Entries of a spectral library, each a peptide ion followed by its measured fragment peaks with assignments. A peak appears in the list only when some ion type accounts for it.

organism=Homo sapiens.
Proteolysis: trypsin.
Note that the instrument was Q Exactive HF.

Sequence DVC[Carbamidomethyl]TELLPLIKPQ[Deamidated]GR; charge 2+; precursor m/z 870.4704
133.043;10% = imm(C(cam))
175.119;8% = y1
187.108;9% = a2
211.144;5% = internal LP
232.140;5% = y2
262.084;7% = internal C[Carbamidomethyl]T
375.132;7% = b3
391.130;5% = internal C[Carbamidomethyl]TE
458.236;7% = y4
504.215;7% = internal C[Carbamidomethyl]TEL
586.333;10% = y5
587.210;16% = b5-H2O
605.218;7% = b5
699.414;4% = y6
718.312;6% = b6
909.554;100% = y8
1022.624;20% = y9
1135.724;17% = y10
1365.807;6% = y12
ID confidence: 98%